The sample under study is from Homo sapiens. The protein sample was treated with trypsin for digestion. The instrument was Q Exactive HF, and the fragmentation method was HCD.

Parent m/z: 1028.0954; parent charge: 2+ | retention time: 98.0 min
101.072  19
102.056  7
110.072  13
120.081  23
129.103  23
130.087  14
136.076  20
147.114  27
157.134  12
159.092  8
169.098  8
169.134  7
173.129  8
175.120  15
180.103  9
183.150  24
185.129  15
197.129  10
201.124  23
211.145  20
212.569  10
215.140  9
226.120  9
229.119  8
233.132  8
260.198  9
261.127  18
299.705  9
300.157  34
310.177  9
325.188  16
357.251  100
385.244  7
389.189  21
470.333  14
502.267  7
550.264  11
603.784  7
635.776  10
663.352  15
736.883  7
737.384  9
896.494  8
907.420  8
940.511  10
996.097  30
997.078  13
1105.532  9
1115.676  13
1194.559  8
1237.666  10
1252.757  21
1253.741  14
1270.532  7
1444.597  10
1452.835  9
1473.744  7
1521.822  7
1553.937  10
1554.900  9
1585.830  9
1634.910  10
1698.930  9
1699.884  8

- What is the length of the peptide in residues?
  18 residues.

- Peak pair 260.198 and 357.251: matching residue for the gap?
  Difference 97.053, in line with proline (P) (residue mass 97.053).

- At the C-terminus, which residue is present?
  Lysine [K].

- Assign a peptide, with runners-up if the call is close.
  * LM(+15.99)QITSLHSLNAFLLPIK | 99%

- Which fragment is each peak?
  101.07 (imm. Q) | 110.07 (imm. H) | 120.08 (imm. F) | 129.10 (y1-18) | 130.09 (y1-17) | 147.11 (y1) | 197.13 (b2-64) | 233.13 (a2) | 260.20 (y2) | 261.13 (b2) | 325.19 (b3-64) | 357.25 (y3) | 389.19 (b3) | 470.33 (y4) | 502.27 (b4) | 663.35 (b12^2+) | 736.88 (b13^2+) | 737.38 (b13^2+ M+1) | 996.10 (precursor-64^2+) | 1115.68 (y10) | 1252.76 (y11) | 1452.84 (y13) | 1585.83 (b14) | 1698.93 (b15)